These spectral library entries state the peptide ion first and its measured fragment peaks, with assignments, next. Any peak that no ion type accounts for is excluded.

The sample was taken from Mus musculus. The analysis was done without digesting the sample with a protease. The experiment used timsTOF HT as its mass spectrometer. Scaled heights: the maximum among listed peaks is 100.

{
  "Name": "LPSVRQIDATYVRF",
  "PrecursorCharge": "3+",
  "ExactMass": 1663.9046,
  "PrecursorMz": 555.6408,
  "masses": [322.184, 341.203, 389.232, 421.258, 517.948, 547.781, 568.321, 584.321, 634.842, 685.372, 718.889, 727.892, 756.406, 767.908, 776.418, 776.920, 871.438],
  "heights": [4.3, 4.6, 3.0, 4.1, 100.0, 3.0, 6.6, 10.1, 3.5, 19.5, 2.9, 55.4, 21.2, 6.3, 70.0, 74.8, 7.1],
  "ion": ["y(2)", "b(6)^2", "b(7)-17^2", "y(3)", "y(13)^3", "y(9)-18^2", "int PSVRQ", "y(4)", "y(10)^2", "y(5)", "y(12)-18^2", "y(12)^2", "y(6)", "y(13)-17^2", "y(13)^2", "y(13)^2 13C", "y(7)"]
}
How sure: very strong

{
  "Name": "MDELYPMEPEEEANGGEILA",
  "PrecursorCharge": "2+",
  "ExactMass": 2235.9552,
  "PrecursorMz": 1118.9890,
  "masses": [203.137, 247.074, 300.156, 316.221, 357.177, 358.142, 358.160, 376.118, 388.188, 406.197, 461.207, 471.191, 485.188, 489.202, 521.226, 559.310, 584.239, 624.272, 634.256, 652.266, 673.354, 713.285, 744.389, 749.321, 873.432, 880.359, 981.408, 991.391, 1002.474, 1009.402, 1211.551, 1228.567, 1357.605, 1585.697],
  "heights": [1.4, 1.6, 1.4, 3.9, 2.3, 6.5, 10.9, 21.2, 1.2, 2.1, 7.0, 1.7, 1.1, 36.8, 14.1, 2.6, 1.5, 26.0, 6.3, 100.0, 4.7, 1.6, 4.8, 2.6, 2.9, 10.2, 3.8, 2.9, 1.6, 47.5, 1.2, 25.7, 2.3, 8.4],
  "ion": ["y(2)", "b(2)", "int GEI", "y(3)", "int GGEI", "int PME", "int DEL", "b(3)", "int ELY-18", "int ELY", "a(4)", "b(4)-18", "int EPEE", "b(4)", "int DELY", "y(6)", "int PMEPE", "a(5)", "b(5)-18", "b(5)", "y(7)", "int PMEPEE", "y(8)", "b(6)", "y(9)", "b(7)", "a(8)", "b(8)-18", "y(10)", "b(8)", "y(12)-17", "y(12)", "y(13)", "y(15)"]
}
How sure: very strong

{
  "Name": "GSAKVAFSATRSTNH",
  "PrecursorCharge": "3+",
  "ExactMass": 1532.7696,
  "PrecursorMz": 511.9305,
  "masses": [344.191, 349.175, 349.662, 415.267, 443.261, 458.198, 492.924, 505.927, 506.253, 514.296, 537.752, 546.266, 587.282, 595.803, 632.835, 659.844, 689.856, 690.363, 715.347, 856.392, 873.411, 1091.523],
  "heights": [11.1, 8.3, 13.2, 21.0, 35.5, 10.1, 20.5, 76.5, 12.7, 26.5, 15.7, 81.2, 15.7, 100.0, 11.7, 30.2, 9.9, 12.0, 11.8, 24.8, 22.7, 10.4],
  "ion": ["b(4)", "y(6)-18^2", "y(6)-17^2", "a(5)", "b(5)", "y(4)", "y(14)^3", "precursor-18^3", "precursor-17^3", "b(6)", "y(10)-17^2", "y(10)^2", "y(11)-17^2", "y(11)^2", "b(13)^2", "y(12)^2", "b(14)^2", "b(14)^2 13C", "y(6)", "y(8)-17", "y(8)", "y(10)"]
}
How sure: very strong